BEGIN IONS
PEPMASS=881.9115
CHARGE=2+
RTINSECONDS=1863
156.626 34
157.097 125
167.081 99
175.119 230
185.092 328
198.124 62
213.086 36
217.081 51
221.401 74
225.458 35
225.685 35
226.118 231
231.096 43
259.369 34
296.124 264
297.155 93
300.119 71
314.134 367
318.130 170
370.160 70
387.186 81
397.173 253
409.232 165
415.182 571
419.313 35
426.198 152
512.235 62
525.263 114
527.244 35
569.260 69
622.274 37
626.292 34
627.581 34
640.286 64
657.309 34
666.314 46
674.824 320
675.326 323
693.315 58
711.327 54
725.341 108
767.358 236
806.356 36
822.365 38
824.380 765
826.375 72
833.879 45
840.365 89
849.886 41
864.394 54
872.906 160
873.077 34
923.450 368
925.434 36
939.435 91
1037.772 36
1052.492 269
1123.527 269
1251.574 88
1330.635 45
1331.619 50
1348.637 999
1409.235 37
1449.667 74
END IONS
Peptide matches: {"PSETPQAEVGPTGCPHR": "firm"}
Mods: none
Elemental formula: C73H115N23O26S
Precursor mass error: -1.1 ppm
From protein: Cystathionine beta-synthase (CBS, P35520)
Order not fixed by the main ion series: P1-S2, P11-T12, P15-H16
Annotation:
1348.637 → y13
824.380 → y8
415.182 → b4
923.450 → y9
314.134 → b3
185.092 → b2
675.326 → y13^2 iso1
674.824 → y13^2
1123.527 → y11
1052.492 → y10
296.124 → b3-18
397.173 → b4-18
767.358 → y7
226.118 → internal PQ
175.119 → y1
318.130 → internal SET
409.232 → y3
872.906 → p-18^2
426.198 → internal PQAE
157.097 → a2
525.263 → internal PQAEV
725.341 → y14^2
167.081 → b2-18
297.155 → internal PQA
939.435 → b9
840.365 → b8
1251.574 → b13
387.186 → a4
1449.667 → y14
300.119 → internal SET-18
569.260 → y5
640.286 → b6
198.124 → internal PQ-28
512.235 → b5
693.315 → b7-18
711.327 → b7
217.081 → internal SE
1331.619 → y13-17
666.314 → y13-17^2
1330.635 → y13-18
231.096 → internal ET
822.365 → b8-18
622.274 → b6-18
213.086 → internal ET-18
626.292 → y12^2

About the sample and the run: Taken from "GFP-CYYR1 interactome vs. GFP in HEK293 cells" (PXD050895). Source organism: Homo sapiens. Recorded for this sample: strain: HEK293; material: cell lysate; extract: GFP-Trap affinity pull-down. Proteolysis was carried out with trypsin. The instrument was Q Exactive HF-X, and the fragmentation method was HCD.